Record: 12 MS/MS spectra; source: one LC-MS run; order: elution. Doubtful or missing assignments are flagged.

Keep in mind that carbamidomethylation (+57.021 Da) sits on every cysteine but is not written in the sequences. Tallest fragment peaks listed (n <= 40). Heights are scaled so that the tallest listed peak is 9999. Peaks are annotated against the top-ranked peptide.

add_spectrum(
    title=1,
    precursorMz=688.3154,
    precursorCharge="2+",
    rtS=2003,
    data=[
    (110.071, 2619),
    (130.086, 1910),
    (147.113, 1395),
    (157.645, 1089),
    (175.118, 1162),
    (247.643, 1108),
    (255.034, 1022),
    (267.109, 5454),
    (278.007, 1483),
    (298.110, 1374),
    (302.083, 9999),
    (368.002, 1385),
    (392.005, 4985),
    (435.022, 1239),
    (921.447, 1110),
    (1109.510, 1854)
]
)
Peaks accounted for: 175.118 = y1; 1109.510 = y9; 267.109 = b2; 110.071 = Imm-H
Possible identities:
1) HEFQDESSIQR [60%]

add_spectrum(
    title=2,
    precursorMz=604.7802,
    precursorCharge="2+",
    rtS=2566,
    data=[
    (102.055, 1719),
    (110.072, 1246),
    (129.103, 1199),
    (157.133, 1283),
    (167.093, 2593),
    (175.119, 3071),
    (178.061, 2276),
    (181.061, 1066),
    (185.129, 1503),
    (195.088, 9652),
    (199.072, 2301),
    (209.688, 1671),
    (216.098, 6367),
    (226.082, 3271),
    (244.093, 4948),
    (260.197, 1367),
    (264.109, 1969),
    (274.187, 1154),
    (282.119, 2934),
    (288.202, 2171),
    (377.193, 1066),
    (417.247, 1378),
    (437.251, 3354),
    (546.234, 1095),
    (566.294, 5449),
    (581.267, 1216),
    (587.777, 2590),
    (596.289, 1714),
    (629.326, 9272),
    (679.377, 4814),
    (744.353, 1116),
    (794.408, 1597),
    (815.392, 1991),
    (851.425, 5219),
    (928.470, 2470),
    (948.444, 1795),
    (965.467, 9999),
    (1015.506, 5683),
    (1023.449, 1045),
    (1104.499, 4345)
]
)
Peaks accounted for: 175.119 = y1; 274.187 = y2; 437.251 = y3; 566.294 = y4; 679.377 = y5; 794.408 = y6; 851.425 = y7; 965.467 = y8; 244.093 = b2; 948.444 = y8-NH3; 226.082 = b2-H2O; 216.098 = a2; 102.055 = Imm-E
Possible identities:
1) NENGDIEYVR [99%]
Precursor error: -0.9 ppm
Bonds covered: 8 of 9
Likely co-fragmented peptide: GHSLADPDELR/2 at m/z 605.29, with 195.088 = b2; 282.119 = b3; 288.202 = y2; 417.247 = y3; 581.267 = b6; 629.326 = y5; 744.353 = y6; 815.392 = y7; 928.470 = y8; 1015.506 = y9

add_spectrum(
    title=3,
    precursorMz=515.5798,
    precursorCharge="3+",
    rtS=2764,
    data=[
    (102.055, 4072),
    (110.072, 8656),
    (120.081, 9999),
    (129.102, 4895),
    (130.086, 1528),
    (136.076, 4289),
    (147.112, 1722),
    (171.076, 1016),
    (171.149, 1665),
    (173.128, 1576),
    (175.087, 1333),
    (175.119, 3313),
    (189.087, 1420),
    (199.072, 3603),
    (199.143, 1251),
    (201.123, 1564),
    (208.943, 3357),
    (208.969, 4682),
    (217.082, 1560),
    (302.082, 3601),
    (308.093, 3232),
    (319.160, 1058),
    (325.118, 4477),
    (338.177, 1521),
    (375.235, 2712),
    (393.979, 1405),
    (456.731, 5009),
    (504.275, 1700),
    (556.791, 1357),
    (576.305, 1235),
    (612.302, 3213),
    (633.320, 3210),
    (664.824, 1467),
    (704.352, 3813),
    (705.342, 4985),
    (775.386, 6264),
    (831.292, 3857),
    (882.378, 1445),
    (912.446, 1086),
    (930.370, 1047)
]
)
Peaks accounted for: 175.119 = y1; 375.235 = y3; 504.275 = y4; 633.320 = y5; 704.352 = y6; 775.386 = y7; 912.446 = y8; 456.731 = y8²⁺; 556.791 = y10²⁺; 664.824 = y12²⁺; 217.082 = b2; 612.302 = y11-H2O²⁺; 199.072 = b2-H2O; 102.055 = a1; 189.087 = a2; 173.128 = internal-SL-CO; 201.123 = internal-SL; 110.072 = Imm-H
Possible identities:
1) ESSESLHAAEEISR [99%]
Precursor error: +4.0 ppm
Bonds covered: 9 of 13

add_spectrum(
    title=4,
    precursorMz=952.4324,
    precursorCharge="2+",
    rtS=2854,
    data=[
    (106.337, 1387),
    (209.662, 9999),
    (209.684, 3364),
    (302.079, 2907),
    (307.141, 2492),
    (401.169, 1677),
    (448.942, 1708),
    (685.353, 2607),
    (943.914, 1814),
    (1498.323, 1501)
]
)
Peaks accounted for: 307.141 = y2; 685.353 = y5; 401.169 = b4; 943.914 = precursor-NH3²⁺
Possible identities:
1) EDGVIM[Oxidation]NDETVHQLCK [60%]

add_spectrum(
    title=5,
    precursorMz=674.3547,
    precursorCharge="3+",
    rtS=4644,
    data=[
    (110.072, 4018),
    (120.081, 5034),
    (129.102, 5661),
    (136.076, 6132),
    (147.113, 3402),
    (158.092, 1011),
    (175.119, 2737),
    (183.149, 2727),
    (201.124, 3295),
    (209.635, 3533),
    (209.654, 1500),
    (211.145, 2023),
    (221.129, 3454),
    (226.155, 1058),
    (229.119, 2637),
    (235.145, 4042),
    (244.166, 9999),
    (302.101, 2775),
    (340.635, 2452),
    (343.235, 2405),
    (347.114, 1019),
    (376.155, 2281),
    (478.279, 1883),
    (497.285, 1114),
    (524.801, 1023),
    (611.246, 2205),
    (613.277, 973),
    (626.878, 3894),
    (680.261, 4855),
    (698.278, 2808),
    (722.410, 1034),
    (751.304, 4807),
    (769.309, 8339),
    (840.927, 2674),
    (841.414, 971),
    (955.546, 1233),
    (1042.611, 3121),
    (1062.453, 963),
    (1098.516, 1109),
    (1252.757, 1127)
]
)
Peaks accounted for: 147.113 = y1; 244.166 = y2; 343.235 = y3; 1042.611 = y10; 1252.757 = y12; 626.878 = y12²⁺; 611.246 = b6; 698.278 = b7; 769.309 = b8; 129.102 = y1-H2O; 226.155 = y2-H2O; 680.261 = b7-H2O; 340.635 = b7-H2O²⁺; 751.304 = b8-H2O; 376.155 = b8-H2O²⁺; 183.149 = internal-PL-CO; 211.145 = internal-PL; 110.072 = Imm-H
Possible identities:
1) HDASEASAPLGTSEIVLVPK [90%]
Precursor error: -2.7 ppm
Bonds covered: 7 of 19

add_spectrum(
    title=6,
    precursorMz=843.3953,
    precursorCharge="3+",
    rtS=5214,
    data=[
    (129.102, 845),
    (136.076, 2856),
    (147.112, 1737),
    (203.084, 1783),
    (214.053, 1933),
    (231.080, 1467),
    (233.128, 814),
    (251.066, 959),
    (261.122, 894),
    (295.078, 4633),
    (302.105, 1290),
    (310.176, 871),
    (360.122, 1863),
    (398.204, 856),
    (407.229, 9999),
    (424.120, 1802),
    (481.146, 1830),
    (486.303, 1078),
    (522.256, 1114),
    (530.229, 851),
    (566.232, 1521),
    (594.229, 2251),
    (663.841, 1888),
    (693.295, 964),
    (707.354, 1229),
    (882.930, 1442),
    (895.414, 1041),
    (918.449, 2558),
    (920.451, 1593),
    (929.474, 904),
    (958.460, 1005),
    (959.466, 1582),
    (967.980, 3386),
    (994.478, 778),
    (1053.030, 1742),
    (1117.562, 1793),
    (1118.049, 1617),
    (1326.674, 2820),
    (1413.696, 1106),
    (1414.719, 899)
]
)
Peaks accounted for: 147.112 = y1; 310.176 = y2; 407.229 = y3; 522.256 = y4; 929.474 = y7; 1326.674 = y11; 663.841 = y11²⁺; 1413.696 = y12; 707.354 = y12²⁺; 882.930 = y15²⁺; 918.449 = y16²⁺; 967.980 = y17²⁺; 1053.030 = y19²⁺; 1117.562 = y20²⁺; 295.078 = b2; 424.120 = b3; 481.146 = b4; 594.229 = b5; 693.295 = b6; 129.102 = y1-H2O; 959.466 = y17-NH3²⁺; 231.080 = b2-CH4SO; 360.122 = b3-CH4SO; 530.229 = b5-CH4SO; 566.232 = a5; 233.128 = internal-PY-CO; 261.122 = internal-PY; 398.204 = internal-PGDK; 136.076 = Imm-Y
Possible identities:
1) M[Oxidation]M[Oxidation]EGIVATSYSPGDKFFIDPYK [99%]
Precursor error: -0.4 ppm
Bonds covered: 13 of 21

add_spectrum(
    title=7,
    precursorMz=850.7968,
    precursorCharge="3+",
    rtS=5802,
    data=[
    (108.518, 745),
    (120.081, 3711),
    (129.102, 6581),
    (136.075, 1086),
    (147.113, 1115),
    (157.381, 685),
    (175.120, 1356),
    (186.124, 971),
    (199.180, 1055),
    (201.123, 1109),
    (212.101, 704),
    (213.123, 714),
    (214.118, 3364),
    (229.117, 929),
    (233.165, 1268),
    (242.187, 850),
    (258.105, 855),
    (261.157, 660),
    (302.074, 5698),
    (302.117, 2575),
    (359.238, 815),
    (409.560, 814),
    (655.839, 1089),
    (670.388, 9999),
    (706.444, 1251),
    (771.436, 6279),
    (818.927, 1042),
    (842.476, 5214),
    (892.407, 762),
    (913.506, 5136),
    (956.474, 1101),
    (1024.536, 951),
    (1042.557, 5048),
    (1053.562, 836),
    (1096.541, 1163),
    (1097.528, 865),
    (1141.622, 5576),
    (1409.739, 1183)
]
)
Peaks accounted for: 175.120 = y1; 359.238 = y3; 670.388 = y6; 771.436 = y7; 842.476 = y8; 913.506 = y9; 1042.557 = y10; 1141.622 = y11; 655.839 = b11²⁺; 1409.739 = b12; 1024.536 = y10-H2O; 199.180 = a2; 201.123 = internal-VE-CO; 229.117 = internal-VE; 242.187 = internal-LK
Possible identities:
1) ILKEPETLEEQVVEAATPVDAIR [90%]
Precursor error: +3.8 ppm
Bonds covered: 9 of 22

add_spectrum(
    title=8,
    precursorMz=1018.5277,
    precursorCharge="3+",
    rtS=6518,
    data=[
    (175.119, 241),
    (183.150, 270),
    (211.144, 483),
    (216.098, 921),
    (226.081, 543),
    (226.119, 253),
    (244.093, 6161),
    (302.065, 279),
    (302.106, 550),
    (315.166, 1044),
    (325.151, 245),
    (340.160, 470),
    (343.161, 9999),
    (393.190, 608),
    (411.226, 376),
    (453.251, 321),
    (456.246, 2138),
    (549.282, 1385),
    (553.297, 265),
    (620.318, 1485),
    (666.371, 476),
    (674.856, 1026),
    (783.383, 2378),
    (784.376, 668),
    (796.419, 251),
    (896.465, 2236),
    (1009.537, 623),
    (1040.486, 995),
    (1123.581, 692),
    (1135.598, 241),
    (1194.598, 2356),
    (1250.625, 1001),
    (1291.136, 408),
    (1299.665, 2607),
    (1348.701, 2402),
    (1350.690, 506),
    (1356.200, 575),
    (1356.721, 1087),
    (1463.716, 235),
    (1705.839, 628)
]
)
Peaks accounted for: 175.119 = y1; 393.190 = y3; 549.282 = y5; 620.318 = y6; 783.383 = y7; 896.465 = y8; 1009.537 = y9; 1123.581 = y10; 1463.716 = y13; 1194.598 = y22²⁺; 1299.665 = y24²⁺; 1356.200 = y25²⁺; 244.093 = b2; 343.161 = b3; 456.246 = b4; 553.297 = b5; 666.371 = b6; 1348.701 = b13; 674.856 = b13²⁺; 1705.839 = b16; 1291.136 = y24-NH3²⁺; 226.081 = b2-H2O; 325.151 = b3-H2O; 216.098 = a2; 315.166 = a3; 183.150 = internal-LP-CO; 211.144 = internal-LP; 226.119 = internal-PQ; 340.160 = internal-PQN
Possible identities:
1) NEVLPLPGVGKEDLEDPQNLLYAGVMSR [99%]
Precursor error: +2.4 ppm
Bonds covered: 16 of 27

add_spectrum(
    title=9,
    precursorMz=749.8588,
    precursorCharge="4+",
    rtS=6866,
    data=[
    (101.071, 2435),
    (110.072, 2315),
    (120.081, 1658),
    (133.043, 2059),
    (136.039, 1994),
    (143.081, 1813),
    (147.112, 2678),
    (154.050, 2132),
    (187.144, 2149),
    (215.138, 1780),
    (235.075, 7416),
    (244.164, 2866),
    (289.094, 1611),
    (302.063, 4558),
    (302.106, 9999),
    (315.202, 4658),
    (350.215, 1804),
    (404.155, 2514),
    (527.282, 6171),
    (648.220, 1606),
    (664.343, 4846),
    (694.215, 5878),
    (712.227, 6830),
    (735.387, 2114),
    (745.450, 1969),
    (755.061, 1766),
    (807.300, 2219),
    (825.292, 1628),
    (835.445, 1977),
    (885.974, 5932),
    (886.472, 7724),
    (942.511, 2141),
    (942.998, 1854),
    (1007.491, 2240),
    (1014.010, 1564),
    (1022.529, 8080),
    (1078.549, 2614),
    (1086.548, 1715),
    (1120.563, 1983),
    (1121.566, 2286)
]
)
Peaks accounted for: 147.112 = y1; 244.164 = y2; 315.202 = y3; 527.282 = y5; 664.343 = y6; 1007.491 = y9; 1120.563 = y10; 735.387 = y13²⁺; 835.445 = y15²⁺; 885.974 = y16²⁺; 942.511 = y17²⁺; 1022.529 = y18²⁺; 1086.548 = y19²⁺; 235.075 = b2; 712.227 = b7; 1014.010 = y18-NH3²⁺; 694.215 = b7-H2O; 807.300 = b8-H2O; 187.144 = internal-TI-CO; 215.138 = internal-TI; 289.094 = internal-QC; 101.071 = Imm-Q; 110.072 = Imm-H; 133.043 = Imm-C(cam); 886.472 = y16²⁺ 13C; 1121.566 = y10 13C
Possible identities:
1) SM[Oxidation]M[Oxidation]DGGTIQCLTSILHVIDLDHPDAPK [99%]
Precursor error: -0.9 ppm
Bonds covered: 15 of 26

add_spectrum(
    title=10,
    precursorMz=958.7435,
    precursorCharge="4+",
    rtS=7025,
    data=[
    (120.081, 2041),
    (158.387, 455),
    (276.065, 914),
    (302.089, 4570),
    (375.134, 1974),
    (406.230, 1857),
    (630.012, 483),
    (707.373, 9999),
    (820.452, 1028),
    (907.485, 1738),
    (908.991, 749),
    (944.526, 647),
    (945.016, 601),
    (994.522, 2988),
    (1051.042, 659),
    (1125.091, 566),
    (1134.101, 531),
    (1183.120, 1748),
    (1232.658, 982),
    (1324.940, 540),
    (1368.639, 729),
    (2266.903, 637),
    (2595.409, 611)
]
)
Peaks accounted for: 406.230 = y4; 707.373 = y7; 820.452 = y8; 907.485 = y9; 994.522 = y10; 1368.639 = y13; 908.991 = b16²⁺; 944.526 = b17²⁺; 630.012 = b17³⁺; 1183.120 = b22²⁺; 1232.658 = b23²⁺; 1051.042 = b20-H2O²⁺; 1125.091 = b21-NH3²⁺; 276.065 = internal-CD; 375.134 = internal-VCD; 120.081 = Imm-F
Possible identities:
1) KLDQELPHVLSSELNLAGSSFVVCDVSSLPGFSTAK [90%]
Precursor error: +1.3 ppm
Bonds covered: 9 of 35

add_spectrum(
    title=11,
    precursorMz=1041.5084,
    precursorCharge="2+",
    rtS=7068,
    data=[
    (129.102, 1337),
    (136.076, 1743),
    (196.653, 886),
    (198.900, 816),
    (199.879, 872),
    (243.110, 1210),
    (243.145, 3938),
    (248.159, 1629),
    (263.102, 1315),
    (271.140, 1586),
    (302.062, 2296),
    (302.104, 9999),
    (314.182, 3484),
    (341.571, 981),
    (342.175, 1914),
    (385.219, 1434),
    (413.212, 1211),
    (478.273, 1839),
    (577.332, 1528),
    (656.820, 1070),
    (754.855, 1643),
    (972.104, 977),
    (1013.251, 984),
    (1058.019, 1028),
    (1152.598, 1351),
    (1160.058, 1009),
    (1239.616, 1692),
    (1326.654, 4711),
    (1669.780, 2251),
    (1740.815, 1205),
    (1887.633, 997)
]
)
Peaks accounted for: 248.159 = y2; 478.273 = y4; 577.332 = y5; 1152.598 = y10; 1239.616 = y11; 1326.654 = y12; 1669.780 = y15; 1740.815 = y16; 271.140 = b4; 342.175 = b5; 413.212 = b6; 129.102 = y1-H2O; 243.145 = a4; 314.182 = a5; 385.219 = a6
Possible identities:
1) GGGVAADDLSSDLAEFVMVTK [90%]
Precursor error: +1.7 ppm
Bonds covered: 9 of 20
Species: Arabidopsis thaliana

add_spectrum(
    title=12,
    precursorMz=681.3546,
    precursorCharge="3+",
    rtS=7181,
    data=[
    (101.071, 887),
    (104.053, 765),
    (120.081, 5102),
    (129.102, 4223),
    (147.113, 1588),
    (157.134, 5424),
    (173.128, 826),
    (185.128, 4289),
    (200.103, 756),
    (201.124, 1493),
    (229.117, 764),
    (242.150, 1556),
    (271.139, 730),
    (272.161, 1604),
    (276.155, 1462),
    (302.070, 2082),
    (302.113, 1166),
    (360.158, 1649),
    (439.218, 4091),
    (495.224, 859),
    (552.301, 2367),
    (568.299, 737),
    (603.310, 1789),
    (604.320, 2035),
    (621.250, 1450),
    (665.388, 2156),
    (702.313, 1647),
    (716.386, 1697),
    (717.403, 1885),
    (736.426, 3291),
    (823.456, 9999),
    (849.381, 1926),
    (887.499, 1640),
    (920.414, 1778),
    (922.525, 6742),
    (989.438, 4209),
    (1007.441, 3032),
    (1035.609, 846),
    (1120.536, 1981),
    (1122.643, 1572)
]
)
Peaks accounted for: 147.113 = y1; 276.155 = y2; 439.218 = y3; 552.301 = y4; 665.388 = y5; 736.426 = y6; 823.456 = y7; 922.525 = y8; 1035.609 = y9; 1122.643 = y10; 702.313 = b6; 849.381 = b7; 920.414 = b8; 1007.441 = b9; 1120.536 = b10; 129.102 = y1-H2O; 989.438 = b9-H2O; 495.224 = b9-H2O²⁺; 157.134 = internal-AI-CO; 173.128 = internal-SL-CO; 185.128 = internal-AI; 201.124 = internal-SL; 272.161 = internal-ASL; 104.053 = Imm-M; 120.081 = Imm-F
Possible identities:
1) DMKPETFASLVSAILYEK [99%]
Precursor error: -1.1 ppm
Bonds covered: 12 of 17

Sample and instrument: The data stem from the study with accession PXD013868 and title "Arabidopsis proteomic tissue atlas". The sample was sourced from Arabidopsis thaliana. Atlas of the proteome and phosphoproteome of 30 tissues of Arabidopsis thaliana Col-0, with protein complex profiling by size-exclusion chromatography in leaf, flower and root, and a seed protein chase experiment with cycloheximide or MG132 over 8 to 24 h. Each sample was deeply fractionated offline, so runs are fractions of samples. Tissues homogenized, trypsin digested; full proteome fractionated by hydrophilic strong anion exchange (24 fractions), phosphopeptides IMAC-enriched and basic RP fractionated; native SEC (Superose 6, 80 fractions); DDA on Q Exactive HF. Sample details: strain: Columbia-0; genotype: wild type. The protein sample was treated with trypsin for digestion. Fragment spectra were generated by HCD and measured on Q Exactive HF.